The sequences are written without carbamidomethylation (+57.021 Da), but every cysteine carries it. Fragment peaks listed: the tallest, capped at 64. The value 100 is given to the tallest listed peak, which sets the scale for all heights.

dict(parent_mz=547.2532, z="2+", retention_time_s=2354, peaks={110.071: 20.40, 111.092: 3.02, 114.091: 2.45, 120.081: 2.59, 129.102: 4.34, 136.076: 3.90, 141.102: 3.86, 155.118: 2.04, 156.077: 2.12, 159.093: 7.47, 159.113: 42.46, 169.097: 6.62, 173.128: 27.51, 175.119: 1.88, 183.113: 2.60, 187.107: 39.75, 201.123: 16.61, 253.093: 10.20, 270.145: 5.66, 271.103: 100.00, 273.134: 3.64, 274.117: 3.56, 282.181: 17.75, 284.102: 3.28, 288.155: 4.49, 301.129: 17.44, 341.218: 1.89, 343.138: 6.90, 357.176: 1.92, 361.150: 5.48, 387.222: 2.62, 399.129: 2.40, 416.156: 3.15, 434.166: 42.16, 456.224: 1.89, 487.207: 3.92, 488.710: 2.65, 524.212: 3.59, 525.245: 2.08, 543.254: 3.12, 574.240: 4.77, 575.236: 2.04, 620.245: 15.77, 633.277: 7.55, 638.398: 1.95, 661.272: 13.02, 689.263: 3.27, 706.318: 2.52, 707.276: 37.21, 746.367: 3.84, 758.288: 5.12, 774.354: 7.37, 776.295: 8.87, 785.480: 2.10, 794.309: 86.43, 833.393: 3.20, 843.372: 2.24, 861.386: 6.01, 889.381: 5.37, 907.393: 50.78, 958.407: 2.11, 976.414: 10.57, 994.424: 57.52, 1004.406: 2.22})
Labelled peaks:
110.071: immonium H
136.076: immonium Y
159.093: immonium W
159.113: a2
169.097: b2-H2O
173.128: int SL-CO
183.113: int SL-H2O
187.107: b2
201.123: int SL
253.093: y2-H2O
270.145: int SLS-H2O
271.103: y2
273.134: int YH-CO
274.117: int SW
282.181: b3-H2O
288.155: int SLS
301.129: int YH
343.138: int SSW-H2O
361.150: int SSW
387.222: b4
416.156: y3-H2O
434.166: y3
487.207: int WYH
488.710: y8-H2O²⁺
524.212: int SSWY
574.240: int SWYH
620.245: y4
689.263: y5-H2O
707.276: y5
776.295: y6-H2O
794.309: y6
889.381: y7-H2O
907.393: y7
976.414: y8-H2O
994.424: y8
Proposed sequence: VSLSSWYHD
Chance of being right: 0.99
Elemental formula: C50H68N12O16 | Bonds covered: 7 of 8 | Source protein: Tumor necrosis factor ligand superfamily member 11 (TNFSF11, O14788) | Species: Homo sapiens | Precursor neutral mass: 1092.492 Da | Order not shown by the fragments: H8-D9

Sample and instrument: Taxon: Homo sapiens. MS2 fragmentation method: HCD.